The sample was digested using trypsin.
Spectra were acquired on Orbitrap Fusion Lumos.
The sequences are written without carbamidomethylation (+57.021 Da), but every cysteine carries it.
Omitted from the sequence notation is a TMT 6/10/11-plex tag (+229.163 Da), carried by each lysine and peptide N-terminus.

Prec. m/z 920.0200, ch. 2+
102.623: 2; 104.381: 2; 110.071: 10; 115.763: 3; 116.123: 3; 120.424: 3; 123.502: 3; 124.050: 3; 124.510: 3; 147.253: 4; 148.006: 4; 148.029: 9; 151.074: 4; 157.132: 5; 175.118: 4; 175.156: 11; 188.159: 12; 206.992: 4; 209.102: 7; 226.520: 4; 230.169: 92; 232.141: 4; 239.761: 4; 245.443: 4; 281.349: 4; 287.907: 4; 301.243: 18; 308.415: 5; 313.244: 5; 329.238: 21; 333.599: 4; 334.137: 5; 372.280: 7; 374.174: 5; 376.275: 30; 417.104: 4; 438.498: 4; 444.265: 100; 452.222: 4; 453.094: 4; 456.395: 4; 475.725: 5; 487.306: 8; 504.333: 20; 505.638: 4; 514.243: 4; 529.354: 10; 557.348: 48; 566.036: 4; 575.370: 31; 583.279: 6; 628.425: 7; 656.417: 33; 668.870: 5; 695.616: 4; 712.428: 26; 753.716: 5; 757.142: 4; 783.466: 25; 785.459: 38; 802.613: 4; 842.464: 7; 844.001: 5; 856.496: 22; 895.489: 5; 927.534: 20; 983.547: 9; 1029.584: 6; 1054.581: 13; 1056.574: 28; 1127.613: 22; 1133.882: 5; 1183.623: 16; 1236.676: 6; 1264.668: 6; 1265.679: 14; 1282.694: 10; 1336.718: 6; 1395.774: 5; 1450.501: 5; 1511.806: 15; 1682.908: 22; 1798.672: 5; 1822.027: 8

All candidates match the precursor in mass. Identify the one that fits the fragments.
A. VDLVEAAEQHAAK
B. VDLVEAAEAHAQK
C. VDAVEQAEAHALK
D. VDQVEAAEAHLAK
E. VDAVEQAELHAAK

B

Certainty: near certain
Assigned peaks: y1+ +K 376.275 | y2+ +Q 504.333 | y3+ +A 575.370 | y4+ +H 712.428 | y5+ +A 783.466 | y7+ +AE 983.547 | y8+ +A 1054.581 | y9+ +E 1183.623 | y10+ +V 1282.694 | y11+ +L 1395.774 | b1+ +V 329.238 | b2+ +D 444.265 | b3+ +L 557.348 | b4+ +V 656.417 | b5+ +E 785.459 | b6+ +A 856.496 | b7+ +A 927.534 | b8+ +E 1056.574 | b9+ +A 1127.613 | b10+ +H 1264.668 | y2-NH3+ 487.306 | y6-NH3+ 895.489 | a1+ 301.243 | a3+ 529.354 | a4+ 628.425 | a10+ 1236.676 | AH internal 209.102 | immonium H 110.071 | intact tag 230.169